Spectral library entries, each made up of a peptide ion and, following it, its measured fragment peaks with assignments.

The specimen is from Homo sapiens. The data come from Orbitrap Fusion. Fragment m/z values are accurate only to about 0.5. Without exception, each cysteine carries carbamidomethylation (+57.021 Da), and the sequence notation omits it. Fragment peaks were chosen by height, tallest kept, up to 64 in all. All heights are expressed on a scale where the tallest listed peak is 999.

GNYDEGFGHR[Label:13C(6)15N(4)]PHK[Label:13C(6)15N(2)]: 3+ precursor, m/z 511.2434
136.06 (999) = Imm-Y
137.10 (434)
155.04 (580) = y1 or b2-NH3
172.10 (430) = b2
177.17 (88)
217.11 (98)
233.12 (289)
235.17 (245)
245.11 (178)
261.06 (107)
279.04 (131)
290.18 (636) = b5 2+
291.14 (110)
292.23 (126) = y2
302.14 (141)
316.17 (99)
318.16 (102) = b3-NH3
346.92 (109) = y5 2+
361.21 (142)
366.29 (91)
371.28 (128) = y3-H2O
375.29 (208) = y6 2+
389.25 (271) = y3
409.47 (109)
433.14 (118) = b4-NH3
439.91 (106)
441.89 (150)
448.91 (188) = y7 2+
455.97 (96)
459.85 (99)
464.87 (221)
468.38 (226)
473.68 (98)
477.24 (404) = y8 2+
477.99 (193)
499.49 (93)
523.77 (235)
531.39 (104)
532.85 (725)
537.35 (105) = y4-H2O
541.85 (660) = y9 2+
542.71 (109)
555.33 (201) = y4
556.35 (101)
590.06 (142)
590.92 (180)
595.38 (97)
599.15 (330) = y10 2+
599.80 (303)
612.42 (100)
613.37 (203)
672.01 (173)
680.92 (404) = y11 2+
681.80 (92)
692.46 (178) = y5
694.31 (106)
731.45 (117)
749.48 (411) = y6
799.38 (89)
809.39 (100)
896.49 (89) = y7
953.53 (176) = y8
954.52 (92) = y8 M+1
972.40 (88)
Match probability: 99%

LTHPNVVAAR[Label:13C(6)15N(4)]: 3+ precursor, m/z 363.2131
110.12 (999) = Imm-H
115.21 (70)
120.14 (600)
122.13 (109)
129.12 (82)
130.12 (95)
136.11 (94)
137.12 (346)
141.12 (120)
147.14 (130)
155.12 (156)
159.09 (301)
166.04 (59)
167.11 (235) = y1-H2O
169.12 (90)
175.10 (404)
185.12 (329) = y1
187.08 (87) = a2
195.10 (97)
212.11 (153)
221.07 (62)
235.08 (306)
238.14 (93) = y2-H2O
239.10 (149) = y2-NH3
241.16 (125)
249.10 (59)
250.15 (59)
252.18 (68)
256.15 (70) = y2
263.12 (58) = y5 2+
266.11 (87)
267.06 (69)
284.15 (97)
288.17 (202)
292.21 (70)
294.16 (197)
295.20 (62)
302.19 (119)
308.15 (68)
309.25 (114)
311.20 (97)
312.14 (203)
320.13 (63)
326.27 (56)
327.19 (380) = y3
328.18 (65)
331.15 (60)
334.16 (113) = b3-H2O
352.20 (158) = b3
407.20 (85)
425.26 (79)
426.27 (158) = y4
449.21 (98) = b4
505.30 (59)
525.34 (58) = y5
526.28 (59)
542.25 (89)
563.30 (102) = b5
618.37 (88)
657.32 (73)
728.33 (90)
733.45 (74)
736.40 (158) = y7
804.43 (88)
Match probability: 99%

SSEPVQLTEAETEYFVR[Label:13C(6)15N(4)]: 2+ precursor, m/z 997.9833
156.99 (62) = b2-H2O
169.14 (351)
175.07 (56) = b2
185.16 (153) = y1
197.14 (220)
199.12 (61)
214.19 (145)
227.11 (114)
228.13 (86)
242.18 (68)
284.26 (100) = y2
286.10 (106) = b3-H2O
325.23 (647)
326.18 (184)
383.18 (64) = b4-H2O
401.18 (67) = b4
431.33 (98) = y3
436.25 (55)
437.26 (52)
438.33 (123)
454.29 (56)
482.24 (51) = b5-H2O
500.24 (76) = b5
594.39 (195) = y4
595.35 (56) = y4 M+1
610.35 (50) = b6-H2O
611.33 (51) = b6-NH3
628.32 (53) = b6
723.39 (112) = y5 or b7-H2O
739.59 (105) = y12-H2O 2+
824.49 (236) = y6
825.45 (124)
837.73 (61)
846.71 (66) = y14 2+
953.48 (237) = y7
954.46 (148)
1024.51 (487) = y8
1025.53 (259)
1026.52 (73)
1135.58 (58) = y9-H2O
1136.51 (51)
1153.56 (428) = y9
1154.55 (296)
1155.54 (74)
1236.57 (52) = y10-H2O
1254.63 (999) = y10
1255.60 (766) = y10 M+1
1256.55 (253)
1349.64 (64) = y11-H2O
1367.67 (626) = y11
1368.66 (513) = y11 M+1
1369.68 (173)
1477.73 (59) = y12-H2O
1478.72 (183) = y12-NH3
1479.66 (119) = y12-NH3 M+1
1480.68 (55)
1495.72 (341) = y12
1496.71 (383) = y12 M+1
1497.71 (139)
1594.78 (78) = y13
1595.75 (72) = y13 M+1
1691.80 (104) = y14
1692.78 (109) = y14 M+1
1693.81 (73)
Match probability: 99%

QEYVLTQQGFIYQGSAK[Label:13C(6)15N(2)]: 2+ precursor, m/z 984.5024
195.12 (291)
212.13 (181)
213.14 (193)
230.10 (370) = a2
235.16 (242)
240.10 (379) = b2-H2O
241.07 (243)
258.09 (755) = b2
259.12 (130)
263.09 (127)
294.13 (168)
313.21 (142) = y3
318.15 (132)
370.21 (562) = y4
371.19 (157) = y4 M+1
376.21 (221)
403.18 (421) = b3-H2O
404.17 (572) = b3-NH3
405.15 (204) = b3-NH3 M+1
421.20 (999) = b3
422.20 (223) = b3 M+1
474.28 (179)
475.24 (384)
480.31 (144) = y5-H2O
481.26 (298) = y5-NH3
498.28 (428) = y5
502.25 (368) = b4-H2O
503.21 (453) = b4-NH3
504.22 (179) = b4-NH3 M+1
520.27 (188) = b4
615.32 (159) = b5-H2O
616.32 (137)
633.17 (392)
643.37 (157) = y6-H2O
660.57 (130)
661.33 (906) = y6
662.36 (304) = y6 M+1
728.44 (153)
774.44 (430) = y7
775.38 (144) = y7 M+1
921.50 (177) = y8
966.67 (134)
975.89 (235)
978.53 (753) = y9
979.52 (463) = y9 M+1
1089.59 (370) = y10-NH3
1090.56 (260) = y10-NH3 M+1
1106.60 (420) = y10
1107.60 (277) = y10 M+1
1217.60 (382)
1218.62 (247)
1234.62 (241) = y11
1235.67 (212) = y11 M+1
1242.64 (142)
1252.64 (136)
1318.61 (134) = y12-NH3
1335.70 (668) = y12
1336.71 (653) = y12 M+1
1337.76 (222)
1431.72 (137) = y13-NH3
1448.72 (487) = y13
1449.75 (522) = y13 M+1
1450.75 (170)
1547.78 (147) = y14
Match probability: 99%

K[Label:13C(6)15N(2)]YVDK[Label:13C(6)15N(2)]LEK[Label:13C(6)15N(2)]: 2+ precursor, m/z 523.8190
108.14 (64)
110.08 (41)
119.09 (23)
127.13 (25)
136.17 (111) = Imm-Y
137.09 (999) = y1-H2O
155.12 (172) = y1
223.17 (32)
234.12 (49)
235.09 (39)
248.06 (41)
252.17 (125)
254.13 (97)
255.09 (36)
263.09 (24)
266.15 (97) = y2-H2O
282.17 (89) = b2-H2O
283.17 (31)
284.23 (71) = y2
300.19 (48) = b2
351.20 (35)
365.22 (29)
378.17 (42)
379.22 (27)
381.28 (47) = b3-H2O
397.26 (93) = y3
399.25 (31) = b3
446.41 (59)
455.90 (51)
464.35 (55)
494.27 (43)
496.36 (36) = b4-H2O
506.00 (73)
514.63 (272) = parent-H2O 2+
515.38 (134)
532.47 (24)
533.38 (138) = y4
534.41 (22) = y4 M+1
593.38 (68)
594.44 (24)
599.39 (23)
609.44 (51)
611.26 (29)
622.54 (28)
627.34 (113)
628.30 (50)
637.18 (24)
648.38 (128) = y5
649.33 (39) = y5 M+1
650.37 (32)
729.41 (43) = y6-H2O
745.46 (49) = b6-H2O
746.45 (47)
747.46 (286) = y6
748.45 (109) = y6 M+1
756.39 (69)
757.44 (38)
763.49 (32) = b6
874.54 (27) = b7-H2O
892.55 (86) = b7
893.48 (37)
909.62 (48)
910.49 (419) = y7
911.51 (190) = y7 M+1
Match probability: 99%